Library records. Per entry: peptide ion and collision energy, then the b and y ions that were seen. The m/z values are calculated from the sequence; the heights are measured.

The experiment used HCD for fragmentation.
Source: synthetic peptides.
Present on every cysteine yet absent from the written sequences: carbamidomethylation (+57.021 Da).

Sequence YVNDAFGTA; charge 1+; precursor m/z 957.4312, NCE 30
191.103	12	y2
248.124	6	y3
263.139	83	b2
377.182	100	b3
395.193	12	y4
492.209	98	b4
563.246	70	b5
710.314	12	b6
767.336	9	b7

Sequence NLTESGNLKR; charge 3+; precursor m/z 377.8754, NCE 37
175.119	100	y1
208.653	3	y3++
228.134	7	b2
265.674	5	y4++
294.185	13	y5++
303.214	43	y2
329.182	3	b3
337.701	28	y6++
402.222	4	y7++
416.298	40	y3
530.341	13	y4
587.362	38	y5
674.394	97	y6
803.437	15	y7

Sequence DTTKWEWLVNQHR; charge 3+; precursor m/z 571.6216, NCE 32
156.593	1	y2++
175.119	19	y1
217.082	9	b2
277.643	11	y4++
312.178	12	y2
327.178	17	y5++
381.177	1	b6++
383.720	6	y6++
440.236	16	y3
446.225	3	b4
474.217	5	b7++
476.759	4	y7++
530.759	2	b8++
541.281	2	y8++
554.279	100	y4
632.304	6	b5
634.320	7	y9++
637.314	2	b10++
653.348	85	y5
698.368	7	y10++
748.891	8	y11++
761.346	26	b6
766.432	24	y6
947.426	24	b7
952.511	6	y7
1060.510	10	b8
1081.554	2	y8
1267.633	2	y9

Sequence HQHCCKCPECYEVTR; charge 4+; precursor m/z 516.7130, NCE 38
175.119	58	y1
202.095	10	b3++
266.125	38	b2
276.167	38	y2
282.111	3	b4++
334.174	7	y5++
337.795	4	b7+++
362.126	3	b5++
370.146	3	b8+++
375.235	83	y3
403.184	10	b3
413.160	16	b9+++
426.174	14	b6++
466.504	3	b10+++
504.278	100	y4
506.189	32	b7++
563.214	8	b4
619.237	14	b9++
667.341	96	y5
723.245	11	b5
827.372	32	y6
851.340	7	b6
956.414	3	y7
1011.371	2	b7
1053.467	8	y8

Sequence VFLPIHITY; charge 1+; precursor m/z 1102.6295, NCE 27
182.081	4	y1
247.144	7	b2
360.228	6	b3
457.281	12	b4
533.272	49	y4
570.365	11	b5
707.424	86	b6
743.409	71	y6
820.508	100	b7
856.493	14	y7
921.556	25	b8